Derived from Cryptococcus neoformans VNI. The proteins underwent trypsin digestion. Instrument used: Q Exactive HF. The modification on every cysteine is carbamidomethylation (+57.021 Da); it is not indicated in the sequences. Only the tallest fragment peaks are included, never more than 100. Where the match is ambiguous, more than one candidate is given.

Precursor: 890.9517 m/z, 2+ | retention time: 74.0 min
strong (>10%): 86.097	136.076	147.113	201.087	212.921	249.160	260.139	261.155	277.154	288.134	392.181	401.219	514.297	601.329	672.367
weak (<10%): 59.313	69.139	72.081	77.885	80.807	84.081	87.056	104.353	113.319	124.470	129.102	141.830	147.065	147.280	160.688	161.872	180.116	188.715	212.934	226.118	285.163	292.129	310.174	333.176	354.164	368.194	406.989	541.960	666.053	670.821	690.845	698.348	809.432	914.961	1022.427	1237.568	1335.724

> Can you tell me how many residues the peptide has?
Residues: 16.

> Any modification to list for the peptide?
No, none.

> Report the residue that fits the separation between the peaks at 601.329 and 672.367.
Observed difference: 71.038. Matching residue: alanine (A). Residue mass: 71.037.

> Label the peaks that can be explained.
147.113 y1 +K
261.155 y2 +N
514.297 y5 +PGV
601.329 y6 +S
672.367 y7 +A
809.432 y8 +H
690.845 y13++
288.134 b2 +TW
401.219 b3 +L
129.102 y1-H2O
698.348 b6-NH3
260.139 a2
368.194 int PGVN
72.081 Imm-V
84.081 Imm-K-NH3
86.097 Imm-L/I
87.056 Imm-N

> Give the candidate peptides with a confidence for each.
TWLSNIEQHASPGVNK
Estimated probability: 99%

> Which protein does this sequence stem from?
GTP-binding protein ypt2 (CNAG_02817, J9VKC4), residues 105 to 120.

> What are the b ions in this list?
b2 and b3.

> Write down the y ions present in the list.
y1, y2, y5, y6, y7, y8 and y13.

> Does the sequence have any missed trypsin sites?
There are none.